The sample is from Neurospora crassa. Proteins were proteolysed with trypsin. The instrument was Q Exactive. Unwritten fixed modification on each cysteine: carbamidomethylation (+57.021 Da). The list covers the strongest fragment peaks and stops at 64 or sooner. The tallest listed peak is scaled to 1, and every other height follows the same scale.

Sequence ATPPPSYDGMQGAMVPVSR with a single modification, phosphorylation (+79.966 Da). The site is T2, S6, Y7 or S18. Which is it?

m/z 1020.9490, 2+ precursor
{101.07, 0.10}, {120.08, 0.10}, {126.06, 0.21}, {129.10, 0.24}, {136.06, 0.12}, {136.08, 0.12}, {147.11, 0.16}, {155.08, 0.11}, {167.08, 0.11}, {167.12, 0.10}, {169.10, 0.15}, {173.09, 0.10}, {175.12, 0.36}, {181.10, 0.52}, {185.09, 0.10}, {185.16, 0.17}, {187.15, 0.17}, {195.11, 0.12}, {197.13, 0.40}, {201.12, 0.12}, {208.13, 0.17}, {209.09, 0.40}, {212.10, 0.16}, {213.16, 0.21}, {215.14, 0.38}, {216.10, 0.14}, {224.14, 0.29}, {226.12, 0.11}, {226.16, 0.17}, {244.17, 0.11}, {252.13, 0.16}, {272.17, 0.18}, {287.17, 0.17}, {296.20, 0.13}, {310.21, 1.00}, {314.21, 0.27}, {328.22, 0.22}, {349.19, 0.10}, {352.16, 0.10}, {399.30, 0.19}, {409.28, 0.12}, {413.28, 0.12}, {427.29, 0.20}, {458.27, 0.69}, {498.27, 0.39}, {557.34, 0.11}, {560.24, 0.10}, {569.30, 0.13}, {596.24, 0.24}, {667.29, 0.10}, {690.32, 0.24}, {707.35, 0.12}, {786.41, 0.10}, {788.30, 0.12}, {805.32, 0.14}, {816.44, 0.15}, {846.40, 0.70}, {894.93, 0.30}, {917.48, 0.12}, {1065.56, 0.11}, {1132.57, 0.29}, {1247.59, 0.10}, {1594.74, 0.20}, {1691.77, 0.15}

On the basis of y16++ at 846.40, y17++ at 894.93 and y15+ at 1594.74, the site that fits is T2, not S6. Evidence: y16++ at 846.40, y17++ at 894.93 and y15+ at 1594.74. Fits T2. Does not fit Y7. ion(s): y4+ at 458.27, y16++ at 846.40 and y17++ at 894.93 | fits: T2 | does not fit: S18. Assigned site T2: AT(ph)PPPSYDGMQGAMVPVSR.

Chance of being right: 99%
Peak labels:
846.40,y16++
458.27,y4+
175.12,y1+
894.93,y17++
1132.57,y11+
1594.74,y15+
252.13,b3-H3PO4+
816.44,y8+
296.20,int VPV
136.08,imm Y
557.34,y5+
155.08,b2-H3PO4+
560.24,int PPSYD
1247.59,y12+
101.07,imm Q
349.19,b4-H3PO4+